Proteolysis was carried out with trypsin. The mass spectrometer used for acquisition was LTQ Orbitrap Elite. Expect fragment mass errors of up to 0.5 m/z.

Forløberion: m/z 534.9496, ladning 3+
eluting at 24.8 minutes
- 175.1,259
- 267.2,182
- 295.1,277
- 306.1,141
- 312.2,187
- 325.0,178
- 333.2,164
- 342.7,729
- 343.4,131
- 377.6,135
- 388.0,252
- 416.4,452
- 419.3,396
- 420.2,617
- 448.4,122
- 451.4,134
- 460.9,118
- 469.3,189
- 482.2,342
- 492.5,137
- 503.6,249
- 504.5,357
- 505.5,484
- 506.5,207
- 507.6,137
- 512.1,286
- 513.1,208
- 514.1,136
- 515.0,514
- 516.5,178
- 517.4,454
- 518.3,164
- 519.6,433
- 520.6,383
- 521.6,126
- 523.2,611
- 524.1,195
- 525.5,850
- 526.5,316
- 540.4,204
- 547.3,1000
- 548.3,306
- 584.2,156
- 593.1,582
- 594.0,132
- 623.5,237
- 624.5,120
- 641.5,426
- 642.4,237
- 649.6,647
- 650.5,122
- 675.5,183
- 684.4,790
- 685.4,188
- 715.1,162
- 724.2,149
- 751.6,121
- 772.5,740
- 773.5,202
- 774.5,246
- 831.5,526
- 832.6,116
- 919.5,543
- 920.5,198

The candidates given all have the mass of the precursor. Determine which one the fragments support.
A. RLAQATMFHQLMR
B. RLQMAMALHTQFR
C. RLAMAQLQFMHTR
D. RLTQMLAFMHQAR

Answer: A

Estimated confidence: almost certain
Assigned peaks: 175.1 [y1], 306.1 [y2], 312.2 [b6-H2O^2], 416.4 [y6^2], 419.3 [y3], 469.3 [b4], 482.2 [y7^2], 540.4 [b5], 547.3 [y4], 548.3 [y4 iso1], 593.1 [b10^2], 641.5 [b6], 642.4 [b6 iso1], 649.6 [b11^2], 684.4 [y5], 685.4 [y5 iso1], 715.1 [b12^2 or y12-H2O^2], 724.2 [y12^2], 772.5 [b7], 773.5 [b7 iso1], 831.5 [y6], 832.6 [y6 iso1], 919.5 [b8], 920.5 [b8 iso1]